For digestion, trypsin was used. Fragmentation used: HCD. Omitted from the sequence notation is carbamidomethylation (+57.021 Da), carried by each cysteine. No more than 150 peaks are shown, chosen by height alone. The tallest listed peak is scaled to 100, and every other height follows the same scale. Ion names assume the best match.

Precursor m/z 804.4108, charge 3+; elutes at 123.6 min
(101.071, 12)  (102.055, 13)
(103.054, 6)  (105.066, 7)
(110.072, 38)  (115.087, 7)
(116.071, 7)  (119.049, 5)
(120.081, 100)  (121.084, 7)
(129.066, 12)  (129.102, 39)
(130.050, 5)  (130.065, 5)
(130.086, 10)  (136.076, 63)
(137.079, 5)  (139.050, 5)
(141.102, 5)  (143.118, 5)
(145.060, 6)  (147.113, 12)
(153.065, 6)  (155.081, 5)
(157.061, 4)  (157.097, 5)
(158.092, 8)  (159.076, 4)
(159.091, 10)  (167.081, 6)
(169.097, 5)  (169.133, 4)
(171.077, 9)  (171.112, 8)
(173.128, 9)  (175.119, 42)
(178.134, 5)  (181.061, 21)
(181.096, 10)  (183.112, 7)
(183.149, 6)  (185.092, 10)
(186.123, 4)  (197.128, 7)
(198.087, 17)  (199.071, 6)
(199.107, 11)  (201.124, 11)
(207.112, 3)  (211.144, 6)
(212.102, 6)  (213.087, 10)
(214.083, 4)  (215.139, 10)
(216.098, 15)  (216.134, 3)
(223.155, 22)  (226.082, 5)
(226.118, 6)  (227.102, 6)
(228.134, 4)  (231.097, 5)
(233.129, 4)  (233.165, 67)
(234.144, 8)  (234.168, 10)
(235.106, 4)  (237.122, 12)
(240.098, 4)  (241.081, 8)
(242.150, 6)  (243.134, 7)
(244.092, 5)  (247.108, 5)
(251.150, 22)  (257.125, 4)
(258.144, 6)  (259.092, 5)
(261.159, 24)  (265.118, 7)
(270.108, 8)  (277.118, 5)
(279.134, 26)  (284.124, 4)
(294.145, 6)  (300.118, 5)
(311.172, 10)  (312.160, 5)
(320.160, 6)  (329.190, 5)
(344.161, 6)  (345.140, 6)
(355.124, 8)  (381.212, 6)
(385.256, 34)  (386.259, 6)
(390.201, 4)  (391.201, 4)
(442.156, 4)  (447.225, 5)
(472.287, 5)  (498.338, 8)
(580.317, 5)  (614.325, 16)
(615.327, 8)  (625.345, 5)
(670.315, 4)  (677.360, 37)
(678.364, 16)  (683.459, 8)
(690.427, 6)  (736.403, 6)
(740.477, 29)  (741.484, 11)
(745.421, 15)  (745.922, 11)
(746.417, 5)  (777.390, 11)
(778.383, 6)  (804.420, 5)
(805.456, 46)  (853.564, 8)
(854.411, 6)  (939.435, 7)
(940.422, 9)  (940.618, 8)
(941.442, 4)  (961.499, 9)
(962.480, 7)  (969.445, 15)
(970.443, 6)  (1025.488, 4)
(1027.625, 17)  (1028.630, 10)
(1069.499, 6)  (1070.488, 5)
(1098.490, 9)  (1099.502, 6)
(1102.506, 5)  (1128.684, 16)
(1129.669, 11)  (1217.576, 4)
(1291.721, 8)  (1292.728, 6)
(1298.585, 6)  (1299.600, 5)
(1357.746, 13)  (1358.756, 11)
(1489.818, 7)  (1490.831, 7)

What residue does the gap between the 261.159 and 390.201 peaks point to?
Gap 129.042: glutamate (E), residue mass 129.043.

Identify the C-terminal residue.
Arginine [R].

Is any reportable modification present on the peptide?
No modification to report.

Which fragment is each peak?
{"120.08": "immonium F", "233.17": "a2+", "136.08": "immonium Y", "175.12": "y1+", "385.26": "y3+", "740.48": "y7+", "261.16": "b2+", "1027.63": "y10+", "1128.68": "y11+", "745.42": "y14++", "102.06": "immonium E", "741.48": "y7+ isotope", "745.92": "y14++ isotope", "1028.63": "y10+ isotope", "234.17": "a2+ isotope", "498.34": "y4+", "853.56": "y8+", "1291.72": "y12+", "158.09": "y1-NH3+", "683.46": "y6+", "1490.83": "y14+ isotope", "121.08": "immonium F isotope", "1489.82": "y14+", "386.26": "y3+ isotope", "258.14": "internal SLG", "1292.73": "y12+ isotope", "746.42": "y14++ 2nd isotope", "137.08": "immonium Y isotope", "300.12": "internal SDP", "390.20": "b3+", "228.13": "internal LGG"}

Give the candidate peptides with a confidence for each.
FLEENSSDPTYTSSLGGKIPIR
Certainty: secure
Competing matches: nothing close

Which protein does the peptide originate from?
Ephrin type-B receptor 4 (EPHB4, P54760), residues 764 to 785.